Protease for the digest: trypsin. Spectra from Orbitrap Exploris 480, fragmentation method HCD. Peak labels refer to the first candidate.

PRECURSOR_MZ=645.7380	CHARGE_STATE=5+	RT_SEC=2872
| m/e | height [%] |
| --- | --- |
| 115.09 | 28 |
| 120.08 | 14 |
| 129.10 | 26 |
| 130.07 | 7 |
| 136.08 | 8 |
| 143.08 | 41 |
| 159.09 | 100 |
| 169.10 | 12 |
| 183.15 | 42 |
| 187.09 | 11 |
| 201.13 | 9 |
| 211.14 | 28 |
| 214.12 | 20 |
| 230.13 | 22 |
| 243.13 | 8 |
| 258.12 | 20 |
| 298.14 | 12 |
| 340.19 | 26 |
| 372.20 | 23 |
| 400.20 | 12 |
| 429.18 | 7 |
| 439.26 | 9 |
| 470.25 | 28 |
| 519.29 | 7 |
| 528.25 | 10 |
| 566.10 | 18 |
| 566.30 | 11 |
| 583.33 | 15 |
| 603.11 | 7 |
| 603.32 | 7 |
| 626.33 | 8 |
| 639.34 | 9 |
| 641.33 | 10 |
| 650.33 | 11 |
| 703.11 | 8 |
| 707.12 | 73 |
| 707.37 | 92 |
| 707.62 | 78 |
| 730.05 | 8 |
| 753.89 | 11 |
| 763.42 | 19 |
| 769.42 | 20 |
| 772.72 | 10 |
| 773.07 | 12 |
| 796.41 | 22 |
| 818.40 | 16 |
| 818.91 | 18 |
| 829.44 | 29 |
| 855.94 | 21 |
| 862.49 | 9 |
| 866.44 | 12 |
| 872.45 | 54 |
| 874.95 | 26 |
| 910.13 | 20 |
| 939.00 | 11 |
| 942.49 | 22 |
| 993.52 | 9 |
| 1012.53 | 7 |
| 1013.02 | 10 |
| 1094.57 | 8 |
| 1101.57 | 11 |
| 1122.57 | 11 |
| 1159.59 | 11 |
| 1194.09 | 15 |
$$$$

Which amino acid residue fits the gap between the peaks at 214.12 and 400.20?
Observed 186.08, residue mass 186.08, matched to tryptophan (W).

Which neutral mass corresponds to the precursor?
In daltons, 3223.654, from (m/z − 1.00728) × 5.

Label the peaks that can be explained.
ion	m/z
y4	470.25
y5 +L	583.33
y6 +W	769.42
y9 +GFQ	1101.57
y13++	818.40
y14++ +I	874.95
y15++ +K	939.00
y15+++	626.33
y16++ +F	1012.53
y18+++ +EY	772.72
y19++ +A	1194.09
y19+++	796.41
y20+++ +V	829.44
y21+++ +E	872.45
y22+++ +L	910.13
y23+++ +P	942.49
y24^5 +W	603.11
b2 +AA	143.08
b3 +A	214.12
b4 +W	400.20
y5-NH3	566.30
y14-NH3++	866.44
a2	115.09
a4	372.20
int(PL-CO)	183.15
int(LS)	201.13
int(PL)	211.14
int(AW-CO)	230.13
int(LE)	243.13
int(AW)	258.12
int(PLE)	340.19
int(PLEV)	439.26
int(PLEVAE)	639.34
imm. F	120.08
imm. Y	136.08
imm. W	159.09
y13++ iso1	818.91
y16++ iso1	1013.02

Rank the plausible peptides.
AAAWPLEVAEYFKIDQYKGFQWLSHAR
How sure: confident, 99%